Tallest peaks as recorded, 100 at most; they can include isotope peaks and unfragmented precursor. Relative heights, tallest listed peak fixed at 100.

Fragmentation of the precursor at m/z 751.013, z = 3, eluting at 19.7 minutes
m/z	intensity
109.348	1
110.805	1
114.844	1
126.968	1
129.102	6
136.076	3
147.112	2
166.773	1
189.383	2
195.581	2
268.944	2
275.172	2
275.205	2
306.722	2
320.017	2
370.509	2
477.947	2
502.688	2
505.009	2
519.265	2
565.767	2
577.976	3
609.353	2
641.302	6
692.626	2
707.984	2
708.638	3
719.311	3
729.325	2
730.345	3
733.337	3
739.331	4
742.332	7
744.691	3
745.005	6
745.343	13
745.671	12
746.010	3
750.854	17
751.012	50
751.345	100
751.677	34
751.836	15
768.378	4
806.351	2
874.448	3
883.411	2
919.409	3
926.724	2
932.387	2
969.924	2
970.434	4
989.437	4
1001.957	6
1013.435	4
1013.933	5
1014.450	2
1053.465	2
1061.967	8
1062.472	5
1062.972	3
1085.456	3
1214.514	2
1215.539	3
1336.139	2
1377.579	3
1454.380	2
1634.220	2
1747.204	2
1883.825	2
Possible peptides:
  KPSTTSSGKYEDSDGC[Carbamidomethyl]YLQK (99%)
Modifications: carbamidomethylation on C16 | Molecular formula: C94H147N25O37S | Calculated monoisotopic mass: 2250.0110 Da | Explained intensity: 72% | Order not shown by the fragments: T5-K9, G15-Y17
Explained peaks: [(129.10, "y1-H2O"), (136.08, "imm Y"), (147.11, "y1"), (275.17, "y2"), (519.27, "b10^2"), (641.30, "b12^2"), (733.34, "b14-H2O^2"), (742.33, "b14^2"), (745.01, "p-H2O^3"), (745.34, "p-NH3^3"), (745.67, "p-NH3^3 iso1"), (746.01, "p-NH3^3 iso2"), (751.01, "p^3"), (751.35, "p^3 iso1"), (751.68, "p^3 iso2"), (768.38, "y6"), (874.45, "b9"), (883.41, "y7"), (919.41, "y16^2"), (932.39, "b17^2"), (969.92, "y17^2"), (970.43, "y8"), (1013.44, "y18^2"), (1013.93, "y18^2 iso1"), (1053.47, "y19-NH3^2"), (1061.97, "y19^2"), (1062.47, "y19^2 iso1"), (1062.97, "y19^2 iso2"), (1085.46, "y9"), (1214.51, "y10"), (1377.58, "y11")]

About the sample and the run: Experimental condition: run type: standard. Fragment ions were generated by HCD. Sample: chemically synthesised peptides.